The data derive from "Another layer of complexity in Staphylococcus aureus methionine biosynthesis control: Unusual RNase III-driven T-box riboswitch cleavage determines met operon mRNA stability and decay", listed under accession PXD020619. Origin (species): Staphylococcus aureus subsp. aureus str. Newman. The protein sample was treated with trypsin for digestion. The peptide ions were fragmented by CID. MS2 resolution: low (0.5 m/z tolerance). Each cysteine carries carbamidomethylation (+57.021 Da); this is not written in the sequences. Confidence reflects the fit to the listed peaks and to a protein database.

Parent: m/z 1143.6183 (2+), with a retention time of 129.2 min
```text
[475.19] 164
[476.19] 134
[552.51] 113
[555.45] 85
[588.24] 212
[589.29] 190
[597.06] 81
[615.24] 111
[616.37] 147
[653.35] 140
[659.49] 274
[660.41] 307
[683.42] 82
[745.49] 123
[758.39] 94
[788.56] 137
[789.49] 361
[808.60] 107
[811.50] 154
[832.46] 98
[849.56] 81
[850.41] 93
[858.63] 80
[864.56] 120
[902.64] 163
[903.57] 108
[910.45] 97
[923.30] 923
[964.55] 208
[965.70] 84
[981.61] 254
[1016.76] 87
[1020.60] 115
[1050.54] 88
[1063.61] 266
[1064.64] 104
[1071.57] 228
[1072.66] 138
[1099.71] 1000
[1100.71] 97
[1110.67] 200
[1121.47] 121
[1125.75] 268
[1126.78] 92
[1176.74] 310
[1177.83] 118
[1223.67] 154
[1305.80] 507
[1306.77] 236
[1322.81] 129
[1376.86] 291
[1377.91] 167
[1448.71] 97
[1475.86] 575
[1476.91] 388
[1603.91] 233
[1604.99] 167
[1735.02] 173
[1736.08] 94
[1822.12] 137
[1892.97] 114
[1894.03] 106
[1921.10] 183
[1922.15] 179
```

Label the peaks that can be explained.
552.51 y(5), 555.45 b(6), 683.42 y(6) or b(8), 811.50 y(7), 832.46 b(9)-NH3, 849.56 b(9), 910.45 y(8), 923.30 y(17)++, 964.55 b(10), 965.70 b(10) isotope, 981.61 y(9), 1063.61 b(11), 1064.64 b(11) isotope, 1110.67 y(10), 1176.74 b(12), 1177.83 b(12) isotope, 1223.67 y(11), 1305.80 b(13), 1306.77 b(13) isotope, 1322.81 y(12), 1376.86 b(14), 1377.91 b(14) isotope, 1475.86 b(15), 1476.91 b(15) isotope, 1603.91 y(14) or b(16), 1735.02 b(17), 1736.08 b(17) isotope, 1822.12 b(18), 1921.10 b(19), 1922.15 b(19) isotope

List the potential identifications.
AAAIDLAGR(+10)DVLEAVQMSVNPK(+8), near certain, 99%

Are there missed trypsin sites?
No.